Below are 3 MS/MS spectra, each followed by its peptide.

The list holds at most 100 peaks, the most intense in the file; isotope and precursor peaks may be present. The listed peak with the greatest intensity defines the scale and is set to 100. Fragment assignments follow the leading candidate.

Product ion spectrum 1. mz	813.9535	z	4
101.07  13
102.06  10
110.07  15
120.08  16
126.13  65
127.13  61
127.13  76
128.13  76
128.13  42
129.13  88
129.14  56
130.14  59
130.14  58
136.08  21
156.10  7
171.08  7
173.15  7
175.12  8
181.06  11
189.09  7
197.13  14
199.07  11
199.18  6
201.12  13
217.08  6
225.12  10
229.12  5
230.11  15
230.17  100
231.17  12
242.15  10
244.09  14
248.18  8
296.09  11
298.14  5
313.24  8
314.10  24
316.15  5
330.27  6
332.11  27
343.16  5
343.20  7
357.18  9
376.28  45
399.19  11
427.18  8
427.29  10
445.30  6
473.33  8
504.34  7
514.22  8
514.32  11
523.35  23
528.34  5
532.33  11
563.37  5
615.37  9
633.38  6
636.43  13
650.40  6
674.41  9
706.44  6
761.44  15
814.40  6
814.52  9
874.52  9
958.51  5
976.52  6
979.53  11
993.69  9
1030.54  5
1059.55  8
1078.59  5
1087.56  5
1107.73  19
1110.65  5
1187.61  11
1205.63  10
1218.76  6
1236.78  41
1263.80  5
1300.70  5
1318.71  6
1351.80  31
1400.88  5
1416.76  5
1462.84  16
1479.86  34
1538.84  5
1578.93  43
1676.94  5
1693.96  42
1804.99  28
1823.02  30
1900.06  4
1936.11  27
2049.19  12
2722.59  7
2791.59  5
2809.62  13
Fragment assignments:
- 230.17: intact tag
- 129.13: reporter
- 128.13: reporter
- 127.13: reporter
- 126.13: reporter
- 127.13: reporter
- 130.14: reporter
- 130.14: reporter
- 129.14: reporter
- 376.28: y1
- 1578.93: y9
- 1693.96: y10
- 128.13: reporter
- 1236.78: y6
- 1479.86: y8
- 1351.80: y7
- 1804.99: y11-NH3
- 332.11: b3
- 314.10: b3-H2O
- 523.35: y2
- 1107.73: y5
- 1462.84: y8-NH3
- 120.08: imm. F
- 230.11: internal-TQ
- 244.09: internal-QD
- 636.43: y3
- 101.07: imm. Q
- 201.12: internal-LS
- 231.17: intact tag M+1
- 514.32: internal-SSK[+229.1629]-H2O
- 532.33: internal-SSK[+229.1629]
- 1187.61: b9-H2O
- 199.07: b2-H2O
- 102.06: a1
- 427.29: internal-SK[+229.1629]-H2O
- 242.15: internal-QL
- 1205.63: b9
- 674.41: internal-SK[+229.1629]TQ
- 993.69: y4
- 357.18: internal-LQD
- 1059.55: b8-H2O
- 514.22: b5-H2O
- 427.18: b4-H2O
- 189.09: a2
- 343.20: internal-TQL
- 1218.76: y6-H2O
- 445.30: internal-SK[+229.1629]
- 1318.71: b10
- 217.08: b2
- 633.38: internal-SSK[+229.1629]T
- 976.52: b7
- 343.16: internal-QDV
- 316.15: internal-SDL
- 229.12: internal-DL
- 1300.70: b10-H2O
- 2791.59: y18-NH3
- 298.14: internal-SDL-H2O
- 958.51: b7-H2O
- 1676.94: y10-NH3
Assignment: ESDLSSK[+229.1629]TQLLQDVQDENK[+229.1629]LFK[+229.1629]
How sure: 99%
Calculated monoisotopic mass: 3251.7858 Da

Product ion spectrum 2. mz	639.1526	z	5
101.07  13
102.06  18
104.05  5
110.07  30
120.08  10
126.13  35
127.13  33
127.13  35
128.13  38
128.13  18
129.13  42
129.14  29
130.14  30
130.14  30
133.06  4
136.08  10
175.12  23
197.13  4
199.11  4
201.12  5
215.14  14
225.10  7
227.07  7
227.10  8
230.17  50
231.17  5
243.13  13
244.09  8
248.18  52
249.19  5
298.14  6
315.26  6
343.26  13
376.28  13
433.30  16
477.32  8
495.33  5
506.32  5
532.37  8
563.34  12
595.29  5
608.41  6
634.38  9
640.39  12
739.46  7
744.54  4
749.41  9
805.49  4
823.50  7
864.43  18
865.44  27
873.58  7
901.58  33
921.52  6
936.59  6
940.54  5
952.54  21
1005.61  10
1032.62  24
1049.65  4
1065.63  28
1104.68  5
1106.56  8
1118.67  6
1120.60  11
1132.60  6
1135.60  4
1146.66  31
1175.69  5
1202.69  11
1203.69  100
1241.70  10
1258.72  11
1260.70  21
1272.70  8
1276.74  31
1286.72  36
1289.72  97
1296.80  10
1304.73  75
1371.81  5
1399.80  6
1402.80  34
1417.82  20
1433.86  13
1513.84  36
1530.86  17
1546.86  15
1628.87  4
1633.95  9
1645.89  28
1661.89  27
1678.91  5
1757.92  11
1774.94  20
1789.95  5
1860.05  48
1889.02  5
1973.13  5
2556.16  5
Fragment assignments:
- 230.17: intact tag
- 129.13: reporter
- 128.13: reporter
- 126.13: reporter
- 127.13: reporter
- 127.13: reporter
- 130.14: reporter
- 110.07: imm. H
- 130.14: reporter
- 129.14: reporter
- 102.06: imm. E
- 128.13: reporter
- 864.43: b6
- 1433.86: y8
- 376.28: y1
- 343.26: b1
- 563.34: b3
- 136.08: imm. Y
- 1296.80: y7
- 749.41: b5
- 634.38: b4
- 477.32: y2
- 1106.56: b8
- 739.46: y4
- 921.52: y6-H2O
- 315.26: a1
- 506.32: b2
- 231.17: intact tag M+1
- 1973.13: y13
Assignment: [+229.1629]-IYGADDIELLPEAQ[+0.9840]HK[+229.1629]AEVYTK[+229.1629]
How sure: 90%
Calculated monoisotopic mass: 3190.7370 Da

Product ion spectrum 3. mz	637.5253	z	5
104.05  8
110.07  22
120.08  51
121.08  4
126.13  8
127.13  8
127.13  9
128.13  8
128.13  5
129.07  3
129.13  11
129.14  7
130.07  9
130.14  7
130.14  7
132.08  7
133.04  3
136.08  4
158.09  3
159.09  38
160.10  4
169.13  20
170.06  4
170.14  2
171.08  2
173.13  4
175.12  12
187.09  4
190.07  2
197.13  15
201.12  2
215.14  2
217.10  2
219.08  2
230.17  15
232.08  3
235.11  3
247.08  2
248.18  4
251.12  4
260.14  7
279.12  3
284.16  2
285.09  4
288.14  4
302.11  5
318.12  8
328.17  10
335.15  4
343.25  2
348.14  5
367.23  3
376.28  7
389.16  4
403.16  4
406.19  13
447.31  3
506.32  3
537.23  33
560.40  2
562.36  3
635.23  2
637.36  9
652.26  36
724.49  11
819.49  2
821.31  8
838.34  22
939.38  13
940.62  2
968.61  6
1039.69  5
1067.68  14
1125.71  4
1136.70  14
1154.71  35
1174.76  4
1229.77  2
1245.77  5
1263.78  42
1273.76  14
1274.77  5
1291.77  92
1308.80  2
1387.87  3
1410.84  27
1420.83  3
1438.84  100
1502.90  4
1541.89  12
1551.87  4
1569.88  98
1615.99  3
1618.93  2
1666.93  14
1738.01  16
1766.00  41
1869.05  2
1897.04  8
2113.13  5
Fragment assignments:
- 1438.84: b8
- 1569.88: b9
- 1291.77: b7
- 120.08: imm. F
- 1263.78: a7
- 1766.00: b11
- 159.09: imm. W
- 652.26: y5
- 1154.71: b6
- 537.23: y4
- 1410.84: a8
- 838.34: y6
- 110.07: imm. H
- 169.13: internal-PV-CO
- 1738.01: a11
- 197.13: internal-PV
- 230.17: intact tag
- 1136.70: b6-H2O
- 1666.93: b10
- 1067.68: b5
- 1273.76: b7-H2O
- 939.38: y7
- 406.19: y3
- 1541.89: a9
- 175.12: y1
- 724.49: b2
- 129.13: reporter
- 328.17: internal-MPV
- 127.13: reporter
- 104.05: imm. M
- 126.13: reporter
- 821.31: y6-NH3
- 318.12: y2-NH3
- 127.13: reporter
- 128.13: reporter
- 1897.04: b12
- 130.14: reporter
- 130.14: reporter
- 129.14: reporter
- 260.14: internal-TW-CO
- 968.61: b4
- 1274.77: b7-H2O M+1
- 1039.69: a5
- 128.13: reporter
- 2113.13: b14-H2O
- 302.11: internal-WD
- 173.13: internal-SL-CO
- 335.15: y2
- 160.10: imm. W M+1
- 121.08: imm. F M+1
- 389.16: y3-NH3
- 251.12: internal-FM-CO
- 1551.87: b9-H2O
- 288.14: internal-TW
- 403.16: internal-TWD
- 158.09: y1-NH3
- 133.04: imm. C(cam)
- 367.23: b1
- 232.08: internal-AC[+57.0215]
- 1420.83: b8-H2O
- 235.11: internal-FS
- 279.12: internal-FM
- 247.08: internal-DM
- 217.10: internal-FS-H2O
- 940.62: a4
- 219.08: internal-DM-CO
- 215.14: internal-LT
- 201.12: internal-SL
- 635.23: y5-NH3
- 1869.05: a12
- 170.14: internal-PV-CO M+1
Assignment: [+229.1629]-HK[+229.1629]PFVSHFMPVMFSLTWDMAC[+57.0215]R with an M+1 precursor
How sure: 99%
Calculated monoisotopic mass: 3181.5892 Da

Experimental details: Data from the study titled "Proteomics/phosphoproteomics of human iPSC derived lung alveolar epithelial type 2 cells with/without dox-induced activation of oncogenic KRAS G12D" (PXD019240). Organism(s): Homo sapiens. Cleaved with trypsin. The peptides were measured on Q Exactive HF-X. Fragments with a clear isotope pattern were recalculated as singly charged ions.